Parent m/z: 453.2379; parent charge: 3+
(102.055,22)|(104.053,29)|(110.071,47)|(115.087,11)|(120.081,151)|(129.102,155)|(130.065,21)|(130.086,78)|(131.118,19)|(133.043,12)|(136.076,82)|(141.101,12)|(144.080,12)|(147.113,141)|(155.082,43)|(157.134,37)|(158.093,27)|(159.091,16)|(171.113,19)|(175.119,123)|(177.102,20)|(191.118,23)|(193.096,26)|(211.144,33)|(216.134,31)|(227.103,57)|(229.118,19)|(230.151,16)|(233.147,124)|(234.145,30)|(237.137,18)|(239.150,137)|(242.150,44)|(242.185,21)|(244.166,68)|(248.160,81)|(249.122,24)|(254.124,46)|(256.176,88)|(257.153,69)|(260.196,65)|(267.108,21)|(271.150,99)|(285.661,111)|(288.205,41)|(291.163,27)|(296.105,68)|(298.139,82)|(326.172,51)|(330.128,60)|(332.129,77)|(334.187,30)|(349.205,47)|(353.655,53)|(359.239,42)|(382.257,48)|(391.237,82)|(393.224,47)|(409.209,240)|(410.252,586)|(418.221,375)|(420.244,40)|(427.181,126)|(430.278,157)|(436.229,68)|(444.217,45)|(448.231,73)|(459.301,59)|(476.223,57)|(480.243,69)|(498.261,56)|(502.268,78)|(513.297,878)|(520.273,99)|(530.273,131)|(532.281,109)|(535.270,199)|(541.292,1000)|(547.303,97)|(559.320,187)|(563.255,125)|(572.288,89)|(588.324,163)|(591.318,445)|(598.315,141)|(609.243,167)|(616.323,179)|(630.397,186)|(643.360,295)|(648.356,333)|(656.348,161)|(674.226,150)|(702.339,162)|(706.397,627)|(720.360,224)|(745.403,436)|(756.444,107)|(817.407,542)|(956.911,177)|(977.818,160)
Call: VRPGMPEAEMLK [0.99]
Mods: none | Error: +1.8 ppm | Bond coverage: 9 of 11 | Neutral mass: 1356.692 Da
What each peak is:
b5	541.292
a5	513.297
b4	410.252
y7	817.407
y5	591.318
y7^2+	409.209
y6	720.360
y1-18	129.102
b2-17^2+	120.081
y1	147.113
b2-17	239.150
internal PEAE	427.181
b5^2+	271.150
y4	520.273
b2	256.176
internal PEA	298.139
y3	391.237
y4-18	502.268
y1-17	130.086
internal AEM	332.129
y2	260.196
internal EAE	330.128
a4	382.257
b4-17	393.224
imm(M)	104.053
imm(E)	102.055
y2-18	242.185

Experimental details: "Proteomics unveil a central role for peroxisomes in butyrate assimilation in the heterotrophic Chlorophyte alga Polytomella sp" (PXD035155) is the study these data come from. The sample under study is from Polytomella sp. SAG 198.80. Recorded for this sample: strain: SAG 198.80; material: cells; medium: HBP medium with butyrate (1 gC/L); time: exponential growth phase. Protease: trypsin. The instrument used was Q Exactive HF.